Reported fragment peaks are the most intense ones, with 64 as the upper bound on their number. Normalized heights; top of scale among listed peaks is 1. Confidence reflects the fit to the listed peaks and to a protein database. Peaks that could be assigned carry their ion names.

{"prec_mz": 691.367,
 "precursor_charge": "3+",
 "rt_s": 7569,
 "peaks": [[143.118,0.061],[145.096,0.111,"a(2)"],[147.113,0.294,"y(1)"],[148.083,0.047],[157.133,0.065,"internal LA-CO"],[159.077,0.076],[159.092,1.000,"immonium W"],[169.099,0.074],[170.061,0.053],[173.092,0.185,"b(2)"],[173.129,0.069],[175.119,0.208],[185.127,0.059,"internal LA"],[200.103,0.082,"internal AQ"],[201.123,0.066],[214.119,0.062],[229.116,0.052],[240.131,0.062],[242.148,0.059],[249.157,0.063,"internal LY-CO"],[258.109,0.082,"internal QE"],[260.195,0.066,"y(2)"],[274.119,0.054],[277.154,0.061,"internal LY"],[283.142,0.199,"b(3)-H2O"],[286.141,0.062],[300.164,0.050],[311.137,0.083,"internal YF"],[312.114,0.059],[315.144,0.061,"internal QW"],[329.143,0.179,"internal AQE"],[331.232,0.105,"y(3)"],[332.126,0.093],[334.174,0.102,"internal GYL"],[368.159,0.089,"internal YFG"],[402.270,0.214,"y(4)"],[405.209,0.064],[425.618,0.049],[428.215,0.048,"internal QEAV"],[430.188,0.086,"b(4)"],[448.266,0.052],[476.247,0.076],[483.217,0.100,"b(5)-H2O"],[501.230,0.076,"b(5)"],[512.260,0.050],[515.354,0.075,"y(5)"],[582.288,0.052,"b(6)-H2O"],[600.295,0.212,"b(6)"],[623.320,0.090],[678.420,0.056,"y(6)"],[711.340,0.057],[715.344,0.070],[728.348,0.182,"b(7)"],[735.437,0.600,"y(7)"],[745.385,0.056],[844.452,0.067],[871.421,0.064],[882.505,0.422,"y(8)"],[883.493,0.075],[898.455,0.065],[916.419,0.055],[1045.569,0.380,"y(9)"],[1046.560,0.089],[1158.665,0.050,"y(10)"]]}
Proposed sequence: TAQEAVQWLYFGYLAAIK
How sure: 0.99
Alternatives: nothing close
Formula: C100H146N22O26; Explained intensity: 71%

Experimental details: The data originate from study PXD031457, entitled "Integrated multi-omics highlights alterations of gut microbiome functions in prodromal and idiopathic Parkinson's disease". Sample details: organism: human gut metagenome; material: feces. Proteolysis: trypsin. Instrument for these spectra: Q Exactive HF.